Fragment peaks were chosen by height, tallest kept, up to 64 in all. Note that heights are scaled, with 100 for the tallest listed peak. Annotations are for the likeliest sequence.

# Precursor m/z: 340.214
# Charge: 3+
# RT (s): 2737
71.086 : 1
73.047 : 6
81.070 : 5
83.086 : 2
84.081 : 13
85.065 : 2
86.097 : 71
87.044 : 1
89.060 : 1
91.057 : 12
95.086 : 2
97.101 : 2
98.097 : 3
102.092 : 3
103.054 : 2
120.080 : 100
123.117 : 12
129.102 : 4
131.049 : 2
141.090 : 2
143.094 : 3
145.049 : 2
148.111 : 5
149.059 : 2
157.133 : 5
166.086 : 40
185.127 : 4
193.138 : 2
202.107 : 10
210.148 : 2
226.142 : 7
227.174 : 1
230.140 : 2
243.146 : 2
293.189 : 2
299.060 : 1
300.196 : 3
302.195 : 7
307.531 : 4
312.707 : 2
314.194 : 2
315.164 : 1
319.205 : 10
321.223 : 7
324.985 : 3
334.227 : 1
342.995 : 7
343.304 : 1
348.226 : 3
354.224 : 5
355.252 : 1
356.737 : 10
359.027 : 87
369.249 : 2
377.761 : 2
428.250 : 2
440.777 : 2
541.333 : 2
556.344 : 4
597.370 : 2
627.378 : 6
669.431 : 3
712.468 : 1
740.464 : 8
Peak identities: 120.080 = immonium F, 86.097 = immonium L/I, 166.086 = y1+, 84.081 = immonium K-NH3, 740.464 = b7+, 157.133 = internal LA-CO, 556.344 = b5+, 185.127 = internal LA, 669.431 = b6+, 428.250 = internal AKDL, 315.164 = internal AKD, 712.468 = a7+, 227.174 = internal LL
Proposed sequence: KAKDLLALF [85%]
PTMs: none
Elemental formula: C49H83N11O12
Calculated mass: 1017.6223 Da
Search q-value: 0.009
Species: Homo sapiens
Observed mass: 1017.620 Da

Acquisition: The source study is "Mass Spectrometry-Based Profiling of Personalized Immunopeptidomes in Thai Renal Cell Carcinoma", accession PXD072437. Origin (species): Homo sapiens. Tissue pulverised and lysed; HLA class I complexes immunopurified with W6/32 antibody on Protein G; peptides eluted in 10% acetic acid; offline RP-HPLC into 11 pooled fractions; nano LC-MS/MS on Q Exactive, label-free. The sample: material: kidney tumour tissue; clinical group: renal cell carcinoma; extract: HLA class I immunopeptides (W6/32 immunoprecipitation); fraction: 9. Digestion: none; peptides measured without protease treatment. The spectra were recorded on Q Exactive HF.